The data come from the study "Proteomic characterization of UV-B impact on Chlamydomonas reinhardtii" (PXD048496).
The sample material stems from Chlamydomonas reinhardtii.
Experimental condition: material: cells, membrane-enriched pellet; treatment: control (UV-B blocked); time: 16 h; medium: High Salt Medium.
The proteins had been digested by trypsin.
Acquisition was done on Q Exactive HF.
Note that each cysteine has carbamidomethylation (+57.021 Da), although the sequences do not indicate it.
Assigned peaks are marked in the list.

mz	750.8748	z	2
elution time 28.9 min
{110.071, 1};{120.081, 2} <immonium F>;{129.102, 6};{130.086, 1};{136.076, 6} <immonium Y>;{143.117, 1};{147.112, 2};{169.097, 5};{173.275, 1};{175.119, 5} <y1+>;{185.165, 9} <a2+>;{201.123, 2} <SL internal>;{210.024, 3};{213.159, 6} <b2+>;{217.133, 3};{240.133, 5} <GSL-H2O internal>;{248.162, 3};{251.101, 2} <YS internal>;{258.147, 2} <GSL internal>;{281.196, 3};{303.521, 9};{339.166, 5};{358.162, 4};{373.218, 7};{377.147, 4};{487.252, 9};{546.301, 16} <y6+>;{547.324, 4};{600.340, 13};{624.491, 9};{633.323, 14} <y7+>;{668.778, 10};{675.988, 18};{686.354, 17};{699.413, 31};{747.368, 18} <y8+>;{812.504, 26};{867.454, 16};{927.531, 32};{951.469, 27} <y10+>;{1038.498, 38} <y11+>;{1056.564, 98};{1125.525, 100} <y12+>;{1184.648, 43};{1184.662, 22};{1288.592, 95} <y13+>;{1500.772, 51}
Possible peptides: {"LVYSSGFNSGSLGGR": "firm, 99%"}
Modified residues: none
Molecular formula: C65H101N19O22
Mass error: -1.2 ppm
Explained intensity: 43%
Cleavages seen: 8 of 14
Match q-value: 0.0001
Protein: Plastid lipid-associated protein/fibrillin conserved domain-containing protein (CHLRE_02g143667v5, A0A2K3E4L0)
Location: 197-211
Stretches of unproven order: L1-V2, G6-F7, G10-G14